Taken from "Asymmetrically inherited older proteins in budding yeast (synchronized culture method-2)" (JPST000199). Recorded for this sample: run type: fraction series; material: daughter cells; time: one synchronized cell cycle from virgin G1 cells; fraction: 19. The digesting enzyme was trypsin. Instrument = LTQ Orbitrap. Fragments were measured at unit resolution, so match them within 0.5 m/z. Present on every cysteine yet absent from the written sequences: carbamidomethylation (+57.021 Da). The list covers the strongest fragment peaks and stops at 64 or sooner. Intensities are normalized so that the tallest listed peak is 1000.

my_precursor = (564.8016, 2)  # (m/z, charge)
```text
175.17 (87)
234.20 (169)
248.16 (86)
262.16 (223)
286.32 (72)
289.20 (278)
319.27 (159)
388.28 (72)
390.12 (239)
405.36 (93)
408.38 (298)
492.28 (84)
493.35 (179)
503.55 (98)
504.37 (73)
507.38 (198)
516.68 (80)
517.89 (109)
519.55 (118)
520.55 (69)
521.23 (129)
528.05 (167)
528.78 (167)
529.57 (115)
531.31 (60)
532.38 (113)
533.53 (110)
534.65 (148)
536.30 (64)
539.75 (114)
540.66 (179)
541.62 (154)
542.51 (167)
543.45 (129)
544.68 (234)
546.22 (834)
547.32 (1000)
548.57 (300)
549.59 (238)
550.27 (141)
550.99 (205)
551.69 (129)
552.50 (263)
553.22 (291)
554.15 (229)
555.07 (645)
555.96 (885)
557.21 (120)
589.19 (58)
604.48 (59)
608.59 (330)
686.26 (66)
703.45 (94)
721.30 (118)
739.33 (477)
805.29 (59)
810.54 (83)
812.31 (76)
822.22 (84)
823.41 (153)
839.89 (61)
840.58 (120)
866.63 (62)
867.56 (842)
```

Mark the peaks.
{"a2": 234.20, "b2": 262.16, "b3": 319.27, "b4": 390.12, "y4": 408.38, "y5": 507.38, "b5": 521.23, "parent-H2O^2": 555.96, "b6-H2O": 604.48, "y6": 608.59, "b7-H2O": 703.45, "b7": 721.30, "y7": 739.33, "y8": 810.54, "y9": 867.56}

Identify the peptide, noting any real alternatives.
NFGAMTVLGGR[Label:13C(6)]
Conf.: near certain, 99%

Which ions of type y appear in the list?
y4, y5, y6, y7, y8 and y9.